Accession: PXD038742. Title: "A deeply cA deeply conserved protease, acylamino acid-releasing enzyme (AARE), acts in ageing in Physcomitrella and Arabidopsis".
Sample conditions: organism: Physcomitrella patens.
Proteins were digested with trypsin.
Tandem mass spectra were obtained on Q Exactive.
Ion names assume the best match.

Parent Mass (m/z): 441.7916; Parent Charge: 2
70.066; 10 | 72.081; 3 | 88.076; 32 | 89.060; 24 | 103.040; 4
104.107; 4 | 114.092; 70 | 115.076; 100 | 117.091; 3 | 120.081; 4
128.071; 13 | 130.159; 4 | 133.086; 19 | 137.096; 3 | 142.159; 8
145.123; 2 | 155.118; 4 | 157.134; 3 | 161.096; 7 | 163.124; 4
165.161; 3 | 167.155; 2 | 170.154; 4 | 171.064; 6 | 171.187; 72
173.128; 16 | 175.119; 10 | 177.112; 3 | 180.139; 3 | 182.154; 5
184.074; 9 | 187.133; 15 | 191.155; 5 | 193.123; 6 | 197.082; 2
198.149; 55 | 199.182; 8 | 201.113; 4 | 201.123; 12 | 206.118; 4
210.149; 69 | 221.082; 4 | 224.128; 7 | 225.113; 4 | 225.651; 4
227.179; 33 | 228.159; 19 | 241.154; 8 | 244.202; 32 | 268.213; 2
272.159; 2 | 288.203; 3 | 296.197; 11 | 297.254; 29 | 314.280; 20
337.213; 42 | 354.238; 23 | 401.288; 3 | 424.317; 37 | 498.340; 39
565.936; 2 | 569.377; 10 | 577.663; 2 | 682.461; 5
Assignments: y1 175.119, y2 288.203, y3 401.288, y4 498.340, y5 569.377, y6 682.461, b2 201.123, b3-H2O 296.197, a2 173.128, immonium P 70.066
Peptide candidates:
1. LSLAPLLR (0.90)
Modified residues: none; Formula: C41H75N11O10; Precursor mass error: -1.3 ppm; Intensity explained: 12%; Bond coverage: 6 of 7; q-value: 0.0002